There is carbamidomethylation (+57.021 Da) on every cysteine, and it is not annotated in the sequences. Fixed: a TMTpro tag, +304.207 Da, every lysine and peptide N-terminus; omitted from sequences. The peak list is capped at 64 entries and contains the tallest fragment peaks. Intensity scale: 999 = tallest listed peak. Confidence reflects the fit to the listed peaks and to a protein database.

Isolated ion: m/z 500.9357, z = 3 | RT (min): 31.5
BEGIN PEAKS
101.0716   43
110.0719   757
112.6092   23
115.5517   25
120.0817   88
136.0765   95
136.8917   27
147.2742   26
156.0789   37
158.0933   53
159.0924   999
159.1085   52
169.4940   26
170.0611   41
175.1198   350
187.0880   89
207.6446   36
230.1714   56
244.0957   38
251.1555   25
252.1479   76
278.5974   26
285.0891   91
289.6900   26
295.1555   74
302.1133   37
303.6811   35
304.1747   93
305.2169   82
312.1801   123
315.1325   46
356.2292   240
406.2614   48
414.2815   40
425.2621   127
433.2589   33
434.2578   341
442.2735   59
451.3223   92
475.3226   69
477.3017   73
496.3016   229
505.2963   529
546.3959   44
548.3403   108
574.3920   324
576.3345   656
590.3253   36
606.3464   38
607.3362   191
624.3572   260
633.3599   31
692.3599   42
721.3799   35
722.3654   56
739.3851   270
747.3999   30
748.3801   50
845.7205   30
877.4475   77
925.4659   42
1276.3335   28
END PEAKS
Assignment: EAAWDQALHR
Estimated probability: 99%
Modifications: only the fixed ones
Mass error: +3.1 ppm
Cleavages seen: 9 of 9
Protein: von Willebrand factor A domain-containing protein 5B2 (Vwa5b2, Q3UR50)
Protein positions: 882-891
Species: Mus musculus
Observed mass: 1499.785 Da
Residues the ladder does not order: none
Assignments: 159.0924 -> W immonium | 110.0719 -> H immonium | 576.3345 -> b3 | 505.2963 -> b2 | 175.1198 -> y1 | 434.2578 -> b1 | 739.3851 -> y6 | 624.3572 -> y5 | 496.3016 -> y4 | 607.3362 -> y5-NH3 | 425.2621 -> y3 | 312.1801 -> y2 | 548.3403 -> a3 | 304.1747 -> y5-NH3^2 | 305.2169 -> intact tag | 877.4475 -> b5 | 295.1555 -> y2-NH3 | 477.3017 -> a2 | 722.3654 -> y6-NH3 | 158.0933 -> y1-NH3 | 406.2614 -> a1 | 315.1325 -> DQA internal | 101.0716 -> Q immonium | 925.4659 -> y7 | 244.0957 -> DQ internal | 302.1133 -> WD internal | 721.3799 -> y6-H2O

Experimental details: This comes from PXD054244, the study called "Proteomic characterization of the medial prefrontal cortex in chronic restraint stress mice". The sample was prepared from Mus musculus. Sample details: material: medial prefrontal cortex. The peptides come from proteins digested with trypsin. The instrument was Orbitrap Fusion Lumos.